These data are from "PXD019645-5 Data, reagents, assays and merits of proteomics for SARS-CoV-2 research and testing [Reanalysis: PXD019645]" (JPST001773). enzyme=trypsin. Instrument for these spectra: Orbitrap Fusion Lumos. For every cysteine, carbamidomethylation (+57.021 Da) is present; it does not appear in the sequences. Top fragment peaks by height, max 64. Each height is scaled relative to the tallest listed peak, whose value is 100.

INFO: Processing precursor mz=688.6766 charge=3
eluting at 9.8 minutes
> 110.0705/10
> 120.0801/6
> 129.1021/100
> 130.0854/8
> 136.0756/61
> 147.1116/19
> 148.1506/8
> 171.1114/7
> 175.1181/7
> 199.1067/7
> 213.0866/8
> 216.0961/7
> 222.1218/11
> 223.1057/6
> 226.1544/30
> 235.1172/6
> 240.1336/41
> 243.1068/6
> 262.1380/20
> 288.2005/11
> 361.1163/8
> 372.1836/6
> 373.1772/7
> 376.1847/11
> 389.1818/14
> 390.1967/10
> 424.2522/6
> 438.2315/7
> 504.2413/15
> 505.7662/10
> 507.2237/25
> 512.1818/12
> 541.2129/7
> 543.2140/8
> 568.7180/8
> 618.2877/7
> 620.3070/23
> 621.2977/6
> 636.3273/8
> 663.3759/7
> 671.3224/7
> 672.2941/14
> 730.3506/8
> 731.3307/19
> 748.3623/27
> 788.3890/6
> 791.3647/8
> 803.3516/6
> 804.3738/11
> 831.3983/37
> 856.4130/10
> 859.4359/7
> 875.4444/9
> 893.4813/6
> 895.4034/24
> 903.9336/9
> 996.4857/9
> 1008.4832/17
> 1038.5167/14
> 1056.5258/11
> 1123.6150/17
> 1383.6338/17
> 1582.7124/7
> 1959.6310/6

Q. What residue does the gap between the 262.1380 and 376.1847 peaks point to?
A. The difference is 114.0467, which corresponds to asparagine (N), residue mass 114.0429.

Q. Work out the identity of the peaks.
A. 129.1021: y1-H2O | 130.0854: y1-NH3 | 136.0756: immonium Y | 147.1116: y1 | 171.1114: internal PT-CO | 199.1067: internal PT | 213.0866: internal PD | 226.1544: internal KP | 240.1336: b2-H2O | 262.1380: y2 | 361.1163: internal MND | 376.1847: y3 | 389.1818: internal LM[Oxidation]Q | 424.2522: internal PKPT | 438.2315: b8-H2O^2 | 507.2237: y4 | 620.3070: y5 | 663.3759: b6-H2O | 730.3506: y6-H2O | 731.3307: y6-NH3 | 748.3623: y6 | 791.3647: y13^2 | 831.3983: y7-CH4SO | 893.4813: b8 | 895.4034: y7 | 903.9336: y15^2 | 1008.4832: y8 | 1038.5167: b9-H2O | 1056.5258: b9 | 1383.6338: y11

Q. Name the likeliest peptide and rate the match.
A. EKPKPTPDYLM[Oxidation]QLMNDK (confidence 99%)

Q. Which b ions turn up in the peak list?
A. b8 and b9.